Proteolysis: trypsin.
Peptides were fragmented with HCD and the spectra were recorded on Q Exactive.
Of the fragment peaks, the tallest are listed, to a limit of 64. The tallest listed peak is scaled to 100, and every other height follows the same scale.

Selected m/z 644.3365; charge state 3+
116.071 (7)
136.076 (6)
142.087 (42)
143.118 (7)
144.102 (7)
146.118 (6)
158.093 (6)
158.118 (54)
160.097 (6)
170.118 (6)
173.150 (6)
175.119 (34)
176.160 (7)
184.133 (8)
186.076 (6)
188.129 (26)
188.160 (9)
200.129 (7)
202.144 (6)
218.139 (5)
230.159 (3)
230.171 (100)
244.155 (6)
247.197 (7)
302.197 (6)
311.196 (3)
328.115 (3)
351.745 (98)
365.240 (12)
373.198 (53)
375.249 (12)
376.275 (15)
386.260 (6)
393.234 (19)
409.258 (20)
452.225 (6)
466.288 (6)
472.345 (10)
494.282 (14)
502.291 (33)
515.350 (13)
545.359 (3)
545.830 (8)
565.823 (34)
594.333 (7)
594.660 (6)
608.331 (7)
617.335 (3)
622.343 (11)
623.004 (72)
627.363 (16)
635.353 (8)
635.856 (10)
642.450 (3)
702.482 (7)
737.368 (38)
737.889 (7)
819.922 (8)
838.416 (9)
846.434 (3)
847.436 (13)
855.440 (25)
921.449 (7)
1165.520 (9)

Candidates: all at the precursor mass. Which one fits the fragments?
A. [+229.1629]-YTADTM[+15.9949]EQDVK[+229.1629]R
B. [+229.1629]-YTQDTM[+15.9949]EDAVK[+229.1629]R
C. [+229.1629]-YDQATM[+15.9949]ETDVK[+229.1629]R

Candidate B. The number of matched b and y ions is 4 for A, 9 for B and 2 for C.

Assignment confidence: confident
Peaks accounted for:
imm. Y	136.08
y1-NH3	158.09
y1	175.12
cleaved tag	230.17
y4++	351.75
a1	365.24
b1	393.23
y5++	409.26
a2	466.29
b2	494.28
y2-NH3	515.35
b3	622.34
parent-CH4SO+++	623.00
y4	702.48
b4	737.37
b5	838.42
b6-CH4SO	921.45
b8-CH4SO	1165.52